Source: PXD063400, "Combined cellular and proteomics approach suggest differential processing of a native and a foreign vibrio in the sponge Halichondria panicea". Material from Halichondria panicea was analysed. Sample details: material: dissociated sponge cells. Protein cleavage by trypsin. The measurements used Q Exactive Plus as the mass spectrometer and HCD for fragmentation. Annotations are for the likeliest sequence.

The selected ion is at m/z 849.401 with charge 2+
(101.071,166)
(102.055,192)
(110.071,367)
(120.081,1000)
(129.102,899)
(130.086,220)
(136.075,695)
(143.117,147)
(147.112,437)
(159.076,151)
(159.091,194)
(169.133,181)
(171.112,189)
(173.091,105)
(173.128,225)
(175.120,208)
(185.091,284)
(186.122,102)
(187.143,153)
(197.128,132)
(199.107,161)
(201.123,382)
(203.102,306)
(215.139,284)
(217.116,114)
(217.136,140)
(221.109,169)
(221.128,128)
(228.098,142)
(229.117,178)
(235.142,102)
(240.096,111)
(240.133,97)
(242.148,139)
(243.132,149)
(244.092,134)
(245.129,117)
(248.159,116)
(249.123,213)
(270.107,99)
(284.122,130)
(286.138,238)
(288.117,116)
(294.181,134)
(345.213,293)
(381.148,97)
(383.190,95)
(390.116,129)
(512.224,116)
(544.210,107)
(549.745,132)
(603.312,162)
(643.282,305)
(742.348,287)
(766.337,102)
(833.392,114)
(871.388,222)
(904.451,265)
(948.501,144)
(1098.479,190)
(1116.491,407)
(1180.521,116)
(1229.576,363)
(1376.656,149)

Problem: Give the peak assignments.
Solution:
mz,ion
120.08,imm(F)
136.08,imm(Y)
1116.49,b11
110.07,imm(H)
1229.58,b12
203.10,y2-18
643.28,b6
742.35,b7
871.39,b8
102.06,y1-18
1098.48,b11-18
221.11,y2
1376.66,b13
244.09,int. GAD
549.75,b11-18^2+
544.21,b5
381.15,b4

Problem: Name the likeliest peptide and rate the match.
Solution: HGADYVVESTGIFTTT
P(correct): 99%

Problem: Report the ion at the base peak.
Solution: The peak at m/z 120.081 is the ion imm(F), which here means the immonium ion of phenylalanine.